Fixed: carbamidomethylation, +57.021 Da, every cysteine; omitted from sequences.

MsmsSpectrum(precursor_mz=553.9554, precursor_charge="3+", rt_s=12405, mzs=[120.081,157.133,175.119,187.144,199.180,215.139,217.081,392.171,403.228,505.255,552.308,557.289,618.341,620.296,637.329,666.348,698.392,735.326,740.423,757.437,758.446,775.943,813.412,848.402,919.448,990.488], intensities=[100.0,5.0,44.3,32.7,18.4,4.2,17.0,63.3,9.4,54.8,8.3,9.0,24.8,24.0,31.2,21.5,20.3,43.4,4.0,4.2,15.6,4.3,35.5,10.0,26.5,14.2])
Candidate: LIDSQIAALDCWVR - very high, 99%
PTMs: only the fixed ones | Molecular formula: C73H118N20O22S | Matched intensity: 29% | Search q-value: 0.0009 | From protein: Nicotinate phosphoribosyltransferase (pncB, Q88DF7)
What each peak is: 175.119 -> y1 | 620.296 -> y4 | 735.326 -> y5 | 848.402 -> y6 | 919.448 -> y7 | 990.488 -> y8 | 557.289 -> b5 | 199.180 -> a2

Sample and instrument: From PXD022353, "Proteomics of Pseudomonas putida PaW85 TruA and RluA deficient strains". Derived from Pseudomonas putida KT2440. Sample details: strain: PaW85 (KT2440 isogenic); material: whole cells; genotype: wild type; medium: M9 glucose + casamino acids; time: mid-log phase. Protease used: trypsin. Acquisition instrument: LTQ Orbitrap XL.